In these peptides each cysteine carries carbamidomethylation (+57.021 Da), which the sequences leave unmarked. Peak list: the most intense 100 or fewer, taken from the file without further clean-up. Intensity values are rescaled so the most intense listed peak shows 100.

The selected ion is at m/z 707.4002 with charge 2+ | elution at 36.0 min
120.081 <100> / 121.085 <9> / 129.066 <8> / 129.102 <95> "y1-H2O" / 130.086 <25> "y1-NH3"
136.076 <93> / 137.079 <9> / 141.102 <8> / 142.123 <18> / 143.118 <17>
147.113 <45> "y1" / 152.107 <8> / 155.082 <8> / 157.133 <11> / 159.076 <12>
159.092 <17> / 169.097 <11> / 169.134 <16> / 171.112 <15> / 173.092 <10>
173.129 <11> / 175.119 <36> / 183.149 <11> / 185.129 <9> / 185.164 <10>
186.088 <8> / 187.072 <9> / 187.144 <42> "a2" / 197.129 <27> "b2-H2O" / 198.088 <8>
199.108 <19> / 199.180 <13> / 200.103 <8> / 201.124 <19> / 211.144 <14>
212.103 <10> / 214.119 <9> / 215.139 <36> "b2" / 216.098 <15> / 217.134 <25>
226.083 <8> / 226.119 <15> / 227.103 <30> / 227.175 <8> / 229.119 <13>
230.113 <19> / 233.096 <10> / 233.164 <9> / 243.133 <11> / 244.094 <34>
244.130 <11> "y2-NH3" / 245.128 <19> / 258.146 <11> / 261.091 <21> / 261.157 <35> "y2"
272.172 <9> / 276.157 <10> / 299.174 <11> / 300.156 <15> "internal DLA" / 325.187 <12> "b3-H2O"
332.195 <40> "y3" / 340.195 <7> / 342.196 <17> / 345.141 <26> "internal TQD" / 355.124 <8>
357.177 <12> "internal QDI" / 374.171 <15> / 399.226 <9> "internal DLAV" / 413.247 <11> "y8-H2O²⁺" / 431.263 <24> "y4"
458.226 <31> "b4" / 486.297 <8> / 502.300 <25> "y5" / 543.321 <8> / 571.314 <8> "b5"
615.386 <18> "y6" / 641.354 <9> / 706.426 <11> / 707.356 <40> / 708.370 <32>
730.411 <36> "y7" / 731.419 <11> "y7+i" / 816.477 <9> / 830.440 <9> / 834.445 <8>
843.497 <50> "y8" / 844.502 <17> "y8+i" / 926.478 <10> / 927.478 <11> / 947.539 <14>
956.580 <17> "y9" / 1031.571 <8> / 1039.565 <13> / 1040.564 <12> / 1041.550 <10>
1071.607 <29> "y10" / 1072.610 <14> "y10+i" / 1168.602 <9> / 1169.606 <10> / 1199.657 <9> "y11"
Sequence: LTQDILDLAVANK (0.99)
Chemical formula: C62H108N16O21 | Monoisotopic mass: 1412.7875 Da | Matched intensity: 40% | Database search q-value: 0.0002 | Neutral mass: 1412.786 Da

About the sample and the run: The protein sample was treated with trypsin for digestion. Which instrument and fragmentation? Q Exactive HF and HCD.